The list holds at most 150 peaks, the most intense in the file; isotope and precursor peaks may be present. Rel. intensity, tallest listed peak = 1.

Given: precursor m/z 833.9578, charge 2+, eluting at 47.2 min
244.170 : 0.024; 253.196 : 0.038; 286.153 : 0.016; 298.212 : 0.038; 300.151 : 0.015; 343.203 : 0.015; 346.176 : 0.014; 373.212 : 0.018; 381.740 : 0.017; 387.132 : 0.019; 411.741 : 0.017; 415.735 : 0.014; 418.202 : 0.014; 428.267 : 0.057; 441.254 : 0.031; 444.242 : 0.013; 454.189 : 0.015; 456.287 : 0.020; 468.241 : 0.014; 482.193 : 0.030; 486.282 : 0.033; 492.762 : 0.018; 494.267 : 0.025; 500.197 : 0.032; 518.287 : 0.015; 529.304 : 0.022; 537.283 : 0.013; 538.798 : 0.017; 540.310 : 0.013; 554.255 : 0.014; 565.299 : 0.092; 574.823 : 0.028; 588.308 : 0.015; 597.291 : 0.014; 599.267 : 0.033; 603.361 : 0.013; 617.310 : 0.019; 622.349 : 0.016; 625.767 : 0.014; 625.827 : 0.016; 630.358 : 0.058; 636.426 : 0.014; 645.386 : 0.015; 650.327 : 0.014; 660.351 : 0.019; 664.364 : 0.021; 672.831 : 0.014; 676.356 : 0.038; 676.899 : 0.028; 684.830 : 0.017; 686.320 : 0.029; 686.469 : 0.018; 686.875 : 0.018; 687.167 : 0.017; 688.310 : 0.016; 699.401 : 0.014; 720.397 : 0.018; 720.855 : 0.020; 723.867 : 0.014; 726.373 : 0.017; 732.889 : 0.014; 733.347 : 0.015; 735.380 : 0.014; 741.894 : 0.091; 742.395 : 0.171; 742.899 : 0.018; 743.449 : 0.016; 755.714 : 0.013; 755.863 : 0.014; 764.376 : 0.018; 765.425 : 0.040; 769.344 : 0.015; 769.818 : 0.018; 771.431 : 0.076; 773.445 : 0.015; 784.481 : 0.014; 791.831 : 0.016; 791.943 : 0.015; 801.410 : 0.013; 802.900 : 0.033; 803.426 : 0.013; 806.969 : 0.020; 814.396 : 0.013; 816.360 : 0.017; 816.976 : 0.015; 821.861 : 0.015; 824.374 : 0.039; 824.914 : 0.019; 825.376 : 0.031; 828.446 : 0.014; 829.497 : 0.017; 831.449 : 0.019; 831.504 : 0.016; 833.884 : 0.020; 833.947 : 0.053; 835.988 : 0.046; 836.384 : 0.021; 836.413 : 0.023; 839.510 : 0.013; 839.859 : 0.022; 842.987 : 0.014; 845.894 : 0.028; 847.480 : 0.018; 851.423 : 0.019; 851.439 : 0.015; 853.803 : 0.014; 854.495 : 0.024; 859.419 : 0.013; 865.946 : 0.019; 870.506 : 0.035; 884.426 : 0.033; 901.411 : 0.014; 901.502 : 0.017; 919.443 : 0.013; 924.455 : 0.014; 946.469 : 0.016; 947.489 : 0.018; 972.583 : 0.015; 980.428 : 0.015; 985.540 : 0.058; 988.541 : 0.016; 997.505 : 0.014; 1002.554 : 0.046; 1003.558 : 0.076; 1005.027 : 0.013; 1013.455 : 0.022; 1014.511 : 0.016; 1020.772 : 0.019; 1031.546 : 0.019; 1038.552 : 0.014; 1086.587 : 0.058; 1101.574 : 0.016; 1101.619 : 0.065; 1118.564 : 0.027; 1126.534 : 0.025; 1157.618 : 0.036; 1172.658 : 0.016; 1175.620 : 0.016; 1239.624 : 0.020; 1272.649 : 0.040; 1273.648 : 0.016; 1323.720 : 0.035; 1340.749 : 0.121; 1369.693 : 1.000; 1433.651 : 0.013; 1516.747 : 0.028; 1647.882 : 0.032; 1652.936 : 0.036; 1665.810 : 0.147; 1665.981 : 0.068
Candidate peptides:
  ALLPDATDVWVIEPK, 0.99
PTMs: none; Calculated mass: 1665.8978 Da; Precursor mass error: +2.0 ppm; Share of listed intensity explained: 34%; Bond coverage: 11 of 14; Protein: 1,4-alpha-glucan branching enzyme GlgB (glgB, Q8X6X6); Taxon: Escherichia coli
Fragment ions: 244.170 (y2), 298.212 (b3), 373.212 (y3), 486.282 (y4), 500.197 (PDATD internal), 599.267 (PDATDV internal), 664.364 (b7-18), 676.356 (y12-18^2), 732.889 (y13-18^2), 741.894 (y13^2), 771.431 (y6), 870.506 (y7), 985.540 (y8), 1086.587 (y9), 1157.618 (y10), 1272.649 (y11), 1273.648 (y11 13C), 1369.693 (y12)

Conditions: The study's record names Saccharomyces cerevisiae and Escherichia coli str. K-12 substr. W3110. Sample conditions: extract: newly synthesised protein eluate (amino acid-blocked streptavidin beads). Proteins were subjected to digestion with trypsin. Which instrument? Bruker Daltonics timsTOF series.